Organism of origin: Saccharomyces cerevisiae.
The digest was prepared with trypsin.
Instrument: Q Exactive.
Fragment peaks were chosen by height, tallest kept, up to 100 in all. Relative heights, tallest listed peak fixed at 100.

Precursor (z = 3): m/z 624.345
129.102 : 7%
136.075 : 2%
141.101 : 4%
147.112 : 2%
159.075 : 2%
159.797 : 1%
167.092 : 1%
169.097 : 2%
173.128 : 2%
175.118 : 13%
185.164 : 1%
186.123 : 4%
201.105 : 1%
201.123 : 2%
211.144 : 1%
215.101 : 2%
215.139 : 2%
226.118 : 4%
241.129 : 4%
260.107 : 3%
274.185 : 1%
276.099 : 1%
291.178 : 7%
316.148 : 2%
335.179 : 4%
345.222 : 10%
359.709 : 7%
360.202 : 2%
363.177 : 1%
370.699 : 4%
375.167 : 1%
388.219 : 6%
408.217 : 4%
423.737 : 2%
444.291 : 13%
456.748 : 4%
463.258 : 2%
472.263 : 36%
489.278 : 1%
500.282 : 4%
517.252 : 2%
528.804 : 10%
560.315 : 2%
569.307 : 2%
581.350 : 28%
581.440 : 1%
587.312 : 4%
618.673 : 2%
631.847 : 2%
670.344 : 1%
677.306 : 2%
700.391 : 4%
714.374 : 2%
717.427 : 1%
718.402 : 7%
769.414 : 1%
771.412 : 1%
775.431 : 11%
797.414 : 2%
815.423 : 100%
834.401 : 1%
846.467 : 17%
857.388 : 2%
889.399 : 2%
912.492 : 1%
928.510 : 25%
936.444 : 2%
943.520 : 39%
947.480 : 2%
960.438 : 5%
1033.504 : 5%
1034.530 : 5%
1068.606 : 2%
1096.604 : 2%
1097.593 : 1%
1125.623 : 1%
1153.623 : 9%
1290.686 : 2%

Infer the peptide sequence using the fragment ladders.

Charge 3+ and m/z 624.345 put the neutral mass of the precursor at 1870.013 Da.

y series read C-terminus first; origin at water plus a proton (19.018):
y1 175.118: +156.100 = R
y2 274.185: +99.067 = V
y3 345.222: +71.037 = A
y4 444.291: +99.069 = V
y5 581.350: +137.059 = H
y6 718.402: +137.052 = H
y7 775.431: +57.029 = G
y8 846.467: +71.036 = A
y9 943.520: +97.053 = P
From the last y ion to the whole peptide (MH+): 927.50 = an open gap

The b series is read from the N-terminus and starts from a proton (1.007):
b? 500.282: +499.275 = an open gap
b? 587.312: +87.030 = S
b? 700.391: +113.079 = L/I
b? 815.423: +115.032 = D
b? 928.510: +113.087 = L/I
b? 1096.604: +168.094 = tentatively A + P, order unknown
b? 1153.623: +57.019 = G
b? 1290.686: +137.063 = H

From these steps alone: [499.275 Da]SLDLPAGHHVAVR. Mass does not tell L from I, so L stands for either.

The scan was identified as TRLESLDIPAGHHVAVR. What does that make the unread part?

Gap 499.275 -> TRLE (499.275)
The whole peptide comes to 1870.017 Da, against 1870.013 measured.

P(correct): 99%
Annotated peaks:
m/z 141.101: internal PA-CO
m/z 169.097: internal PA
m/z 173.128: internal SL-CO
m/z 175.118: y1
m/z 186.123: b3^2
m/z 201.123: internal SL
m/z 211.144: internal IP
m/z 226.118: internal PAG
m/z 241.129: b2-NH3
m/z 274.185: y2
m/z 291.178: y5^2
m/z 316.148: internal SLD
m/z 345.222: y3
m/z 359.709: y6^2
m/z 363.177: internal PAGH
m/z 388.219: y7^2
m/z 408.217: b7^2
m/z 423.737: y8^2
m/z 444.291: y4
m/z 472.263: y9^2
m/z 500.282: b4
m/z 528.804: y10^2
m/z 569.307: b5-H2O
m/z 581.350: y5
m/z 587.312: b5
m/z 618.673: prec-NH3^3
m/z 700.391: b6
m/z 714.374: b13^2
m/z 718.402: y6
m/z 775.431: y7
m/z 797.414: b7-H2O
m/z 815.423: b7
m/z 846.467: y8
m/z 928.510: b8
m/z 943.520: y9
m/z 1068.606: a10
m/z 1096.604: b10
m/z 1125.623: a11
m/z 1153.623: b11
m/z 1290.686: b12